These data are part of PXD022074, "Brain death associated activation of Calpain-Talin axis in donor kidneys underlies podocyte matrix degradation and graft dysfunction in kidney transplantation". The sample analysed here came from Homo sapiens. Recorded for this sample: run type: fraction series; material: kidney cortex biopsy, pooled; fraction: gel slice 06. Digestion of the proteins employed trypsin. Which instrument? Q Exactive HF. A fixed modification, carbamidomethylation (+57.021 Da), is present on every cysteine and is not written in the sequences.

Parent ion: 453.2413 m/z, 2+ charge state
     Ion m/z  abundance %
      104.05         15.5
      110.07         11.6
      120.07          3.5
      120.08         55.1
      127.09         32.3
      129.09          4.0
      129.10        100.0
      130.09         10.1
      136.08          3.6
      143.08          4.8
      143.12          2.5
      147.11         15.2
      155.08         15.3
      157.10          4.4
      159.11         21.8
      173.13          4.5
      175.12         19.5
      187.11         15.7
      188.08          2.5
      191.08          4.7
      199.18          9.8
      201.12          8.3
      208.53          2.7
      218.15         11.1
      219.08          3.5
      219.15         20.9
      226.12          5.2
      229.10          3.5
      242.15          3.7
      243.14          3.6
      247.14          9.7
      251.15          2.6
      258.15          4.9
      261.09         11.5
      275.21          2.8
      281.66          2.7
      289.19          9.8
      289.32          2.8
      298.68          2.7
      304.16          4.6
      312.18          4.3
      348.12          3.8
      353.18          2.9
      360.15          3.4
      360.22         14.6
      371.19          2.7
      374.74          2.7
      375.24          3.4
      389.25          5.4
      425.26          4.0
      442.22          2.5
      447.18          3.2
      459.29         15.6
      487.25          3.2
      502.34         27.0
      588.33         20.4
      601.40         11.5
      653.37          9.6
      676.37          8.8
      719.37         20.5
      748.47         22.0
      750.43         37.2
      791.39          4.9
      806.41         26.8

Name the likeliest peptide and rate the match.
VSMEVAAAK
Assignment confidence: 0.99

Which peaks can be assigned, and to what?
147.11 = y1, 218.15 = y2, 289.19 = y3, 360.22 = y4, 459.29 = y5, 588.33 = y6, 719.37 = y7, 806.41 = y8, 187.11 = b2, 447.18 = b4, 129.10 = y1-H2O, 130.09 = y1-NH3, 201.12 = y2-NH3, 159.11 = a2, 242.15 = int(VAA), 348.12 = int(SME), 371.19 = int(EVAA), 104.05 = imm M

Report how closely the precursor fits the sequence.
The theoretical value, m/z 453.2417, yields a relative error of -0.8 ppm.

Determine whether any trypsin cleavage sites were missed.
The peptide contains none.

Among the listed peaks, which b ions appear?
b2 and b4.